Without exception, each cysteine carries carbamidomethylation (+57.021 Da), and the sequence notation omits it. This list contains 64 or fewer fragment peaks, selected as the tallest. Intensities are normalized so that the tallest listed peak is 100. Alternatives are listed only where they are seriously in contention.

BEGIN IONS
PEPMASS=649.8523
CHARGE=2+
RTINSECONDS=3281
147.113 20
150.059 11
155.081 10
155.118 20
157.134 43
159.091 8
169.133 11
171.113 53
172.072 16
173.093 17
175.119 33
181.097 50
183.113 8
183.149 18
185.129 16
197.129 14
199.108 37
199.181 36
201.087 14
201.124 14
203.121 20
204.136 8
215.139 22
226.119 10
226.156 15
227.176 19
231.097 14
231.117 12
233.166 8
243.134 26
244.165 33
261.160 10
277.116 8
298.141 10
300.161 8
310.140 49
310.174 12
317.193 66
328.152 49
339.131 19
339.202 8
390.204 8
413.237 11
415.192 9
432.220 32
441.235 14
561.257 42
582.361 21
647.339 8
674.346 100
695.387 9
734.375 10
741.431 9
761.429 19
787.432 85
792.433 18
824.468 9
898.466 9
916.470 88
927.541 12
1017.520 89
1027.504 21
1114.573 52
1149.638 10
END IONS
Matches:
1. ALPTEIIEDAAR	0.99
Modified residues: none | Molecular formula: C56H95N15O20 | Error: +1.7 ppm | Share of listed intensity explained: 66% | Backbone bonds with an ion: 9 of 11 | Species: Madurella mycetomatis | Peptide ends: one end was not made by the enzyme
Peaks accounted for:
- 175.119: y1
- 317.193: y3
- 432.220: y4
- 561.257: y5
- 674.346: y6
- 787.432: y7
- 916.470: y8
- 1017.520: y9
- 1114.573: y10
- 185.129: b2
- 415.192: y4-NH3
- 898.466: y8-H2O
- 157.134: a2
- 171.113: int PT-CO
- 181.097: int PT-H2O
- 199.108: int PT
- 199.181: int II-CO
- 215.139: int EI-CO
- 227.176: int II
- 231.097: int TE
- 243.134: int EI
- 310.140: int PTE-H2O
- 328.152: int PTE
- 441.235: int LPTE

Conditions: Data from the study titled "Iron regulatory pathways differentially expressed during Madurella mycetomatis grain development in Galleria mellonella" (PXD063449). This sample is of Madurella mycetomatis origin. Conditions of this sample: strain: MM55; material: mycelia; treatment: iron limitation; time: 7 days; medium: iron-deplete yeast nitrogen base with glucose and glutamine, pH 6.5; extract: SDS lysate, FASP tryptic digest. Proteins were proteolysed with trypsin. The fragmentation method was HCD, and the measurements were made on Q Exactive.